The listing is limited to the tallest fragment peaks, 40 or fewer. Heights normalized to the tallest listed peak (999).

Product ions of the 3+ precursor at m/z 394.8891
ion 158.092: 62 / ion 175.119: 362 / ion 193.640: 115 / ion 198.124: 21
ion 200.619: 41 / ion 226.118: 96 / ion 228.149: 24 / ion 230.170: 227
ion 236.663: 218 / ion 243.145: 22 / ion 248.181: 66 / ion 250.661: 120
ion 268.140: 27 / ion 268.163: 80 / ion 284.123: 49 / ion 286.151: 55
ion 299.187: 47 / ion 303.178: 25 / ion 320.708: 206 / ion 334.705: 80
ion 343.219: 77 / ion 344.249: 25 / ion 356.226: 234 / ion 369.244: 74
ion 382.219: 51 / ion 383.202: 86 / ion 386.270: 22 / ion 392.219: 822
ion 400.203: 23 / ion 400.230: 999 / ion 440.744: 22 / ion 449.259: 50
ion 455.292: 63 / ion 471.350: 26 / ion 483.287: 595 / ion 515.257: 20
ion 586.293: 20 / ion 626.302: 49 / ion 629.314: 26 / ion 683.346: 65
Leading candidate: (+229.16)-RNPADPQR (high, 99%)
Modified residues: a TMT 6/10/11-plex tag on the N-terminus
Elemental formula: C46[13C]4H84N17[15N]O15
Theoretical neutral mass: 1181.6468 Da
Error: -1.1 ppm
Protein match: EGF-containing fibulin-like extracellular matrix protein 1 (EFEMP1, Q12805)
Residues: 141-148
Protein's organism: Homo sapiens
Measured neutral mass: 1181.645 Da
Peak assignments:
- y1, 175.119
- y2, 303.178
- y3, 400.230
- y3 2+, 200.619
- y4, 515.257
- y5, 586.293
- y6, 683.346
- b1, 386.270
- b1 2+, 193.640
- b2 2+, 250.661
- b3 2+, 299.187
- b4 2+, 334.705
- b5 2+, 392.219
- b6 2+, 440.744
- y1-NH3, 158.092
- y2-NH3, 286.151
- y3-H2O, 382.219
- y3-NH3, 383.202
- b2-NH3, 483.287
- internal PQ-CO, 198.124
- internal PQ, 226.118
- internal PAD, 284.123
- cleaved tag, 230.170

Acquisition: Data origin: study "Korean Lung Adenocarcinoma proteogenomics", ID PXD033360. The sample is from Homo sapiens. Proteolytic enzyme: trypsin. Mass spectrometer: Q Exactive. Fragmentation method: HCD.